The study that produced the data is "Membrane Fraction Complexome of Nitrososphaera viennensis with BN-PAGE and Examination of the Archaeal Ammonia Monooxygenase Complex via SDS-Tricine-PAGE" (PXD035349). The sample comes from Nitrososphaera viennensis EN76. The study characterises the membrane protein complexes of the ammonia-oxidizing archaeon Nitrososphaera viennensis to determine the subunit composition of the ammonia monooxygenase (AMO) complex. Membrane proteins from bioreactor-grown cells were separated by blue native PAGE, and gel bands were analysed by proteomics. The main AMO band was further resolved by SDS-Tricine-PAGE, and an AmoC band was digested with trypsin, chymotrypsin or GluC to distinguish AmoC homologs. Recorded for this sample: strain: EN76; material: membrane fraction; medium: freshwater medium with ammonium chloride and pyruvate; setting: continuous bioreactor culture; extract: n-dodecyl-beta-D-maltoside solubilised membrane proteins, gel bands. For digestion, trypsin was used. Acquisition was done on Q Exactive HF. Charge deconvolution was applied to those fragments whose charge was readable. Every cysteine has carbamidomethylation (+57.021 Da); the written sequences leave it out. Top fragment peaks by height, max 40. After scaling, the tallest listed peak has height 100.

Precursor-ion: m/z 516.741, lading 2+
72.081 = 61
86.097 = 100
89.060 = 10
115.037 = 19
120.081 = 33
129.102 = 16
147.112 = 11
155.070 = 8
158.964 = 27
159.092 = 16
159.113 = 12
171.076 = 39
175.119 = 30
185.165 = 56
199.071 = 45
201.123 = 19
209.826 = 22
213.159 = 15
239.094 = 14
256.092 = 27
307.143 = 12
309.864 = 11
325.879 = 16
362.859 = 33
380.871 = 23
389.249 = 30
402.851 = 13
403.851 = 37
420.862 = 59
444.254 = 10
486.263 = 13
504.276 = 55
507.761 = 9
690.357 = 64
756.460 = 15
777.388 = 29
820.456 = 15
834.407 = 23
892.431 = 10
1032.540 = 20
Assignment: (+26)-DGGSWDTLR - very likely, 85%
Modified residues: an acetaldehyde adduct on the N-terminus
Theoretical neutral mass: 1031.4672 Da
Share of listed intensity explained: 44%
Bond coverage: 6 of 8
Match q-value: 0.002
Source protein: Putative signal peptidase I (NVIE_017480, A0A060HR70)
Organism: Nitrososphaera viennensis
Stretches of unproven order: D1-G2, T7-L8
Fragment matches: 86.097 -> immonium L/I | 159.092 -> immonium W | 171.076 -> a2 | 175.119 -> y1 | 199.071 -> b2 | 256.092 -> b3 | 389.249 -> y3 | 486.263 -> y4-H2O | 504.276 -> y4 | 690.357 -> y5 | 777.388 -> y6 | 834.407 -> y7